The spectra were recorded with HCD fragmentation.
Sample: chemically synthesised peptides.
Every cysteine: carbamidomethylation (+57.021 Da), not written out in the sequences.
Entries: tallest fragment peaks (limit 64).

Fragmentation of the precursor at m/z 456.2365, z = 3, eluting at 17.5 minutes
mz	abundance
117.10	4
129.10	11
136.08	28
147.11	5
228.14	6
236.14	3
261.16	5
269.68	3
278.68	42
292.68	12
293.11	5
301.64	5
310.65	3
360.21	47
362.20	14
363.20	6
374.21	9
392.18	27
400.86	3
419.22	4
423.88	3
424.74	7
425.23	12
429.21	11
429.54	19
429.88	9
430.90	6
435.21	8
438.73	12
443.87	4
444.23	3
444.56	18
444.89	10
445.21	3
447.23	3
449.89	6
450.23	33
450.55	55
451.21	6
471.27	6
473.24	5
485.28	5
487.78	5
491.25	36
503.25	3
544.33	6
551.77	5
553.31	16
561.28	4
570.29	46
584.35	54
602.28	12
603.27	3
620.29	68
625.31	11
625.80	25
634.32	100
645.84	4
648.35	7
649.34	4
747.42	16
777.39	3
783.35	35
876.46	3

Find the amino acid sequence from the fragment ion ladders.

The neutral mass of the precursor (m/z 456.2365, 3+) is 1365.688 Da.

Starting from water plus a proton (19.018), the y series reads from the C-terminus:
y1 147.11: +128.09 = K
y2 261.16: +114.05 = N
y3 362.20: +101.04 = T
y4 491.25: +129.05 = E
y5 620.29: +129.04 = E
y6 783.35: +163.06 = Y
Whole peptide (MH+) minus the last y ion: 583.34 = residues left unassigned

b-ion series, N-terminus onward, starting at 1.007 (a proton):
b2 228.14: +227.13 = perhaps A + R, or L/I + N, or Q + V (order unknown)
b4 471.27: +243.13 = perhaps D + K, or R + S (order unknown)
b5 584.35: +113.08 = L/I
b6 747.42: +163.07 = Y
b7 876.46: +129.04 = E

Partial sequence: <gap 227.13><gap 243.13>LYEETNK. L stands for leucine or isoleucine, which have the same mass.

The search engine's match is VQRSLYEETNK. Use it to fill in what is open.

227.13 Da is VQ, whose residues add up to 227.127.
243.13 Da is RS, whose residues add up to 243.133.
Its calculated mass is 1365.689 Da, and the precursor gives 1365.688.

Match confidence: 99%
Fragment matches: y10++ (634.32) | y5+ (620.29) | b5+ (584.35) | y9++ (570.29) | y4+ (491.25) | y6+ (783.35) | precursor-H2O+++ (450.23) | imm(Y) (136.08) | y6++ (392.18) | y10-NH3++ (625.80) | b6+ (747.42) | y3+ (362.20) | b5++ (292.68) | b7++ (438.73) | y5-H2O+ (602.28) | y10-H2O++ (625.31) | y1-H2O+ (129.10) | b6++ (374.21) | b2+ (228.14) | b4+ (471.27) | y4-H2O+ (473.24) | int(YE) (293.11) | int(QRSL) (485.28) | y5-H2O++ (301.64) | y1+ (147.11) | y2+ (261.16) | y9-H2O++ (561.28) | b8++ (503.25) | y5++ (310.65) | b4++ (236.14) | b7+ (876.46)